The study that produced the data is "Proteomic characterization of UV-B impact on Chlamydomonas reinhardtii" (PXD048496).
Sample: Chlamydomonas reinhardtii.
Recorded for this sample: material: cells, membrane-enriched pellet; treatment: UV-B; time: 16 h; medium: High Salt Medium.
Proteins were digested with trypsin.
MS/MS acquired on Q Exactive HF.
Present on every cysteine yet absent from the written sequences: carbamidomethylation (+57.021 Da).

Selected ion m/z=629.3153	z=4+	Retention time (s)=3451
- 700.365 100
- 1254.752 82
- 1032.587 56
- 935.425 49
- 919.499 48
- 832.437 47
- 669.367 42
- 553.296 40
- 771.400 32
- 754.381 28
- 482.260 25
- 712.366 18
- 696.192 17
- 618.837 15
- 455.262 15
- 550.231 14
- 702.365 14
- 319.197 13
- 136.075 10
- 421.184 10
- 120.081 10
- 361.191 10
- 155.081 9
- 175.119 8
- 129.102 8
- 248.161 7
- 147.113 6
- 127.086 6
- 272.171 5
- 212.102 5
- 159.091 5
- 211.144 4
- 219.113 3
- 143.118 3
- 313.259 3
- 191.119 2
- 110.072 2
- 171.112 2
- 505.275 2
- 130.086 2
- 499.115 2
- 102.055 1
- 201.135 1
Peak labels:
  147.113 y1
  248.161 y2
  319.197 y3
  482.260 y4
  553.296 y5
  700.365 y6
  771.400 y7
  155.081 b2
  129.102 y1-H2O
  130.086 y1-NH3
  754.381 y7-NH3
  127.086 a2
  110.072 imm(H)
  120.081 imm(F)
  136.075 imm(Y)
Peptide: GPLQNLSDHLANPGTNNAFAYATK
Chance of being right: 90%
Mods: none
Molecular formula: C110H168N32O36
Calculated monoisotopic mass: 2513.2299 Da
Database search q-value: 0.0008
Order taken from the database: G1-P2, L3-N17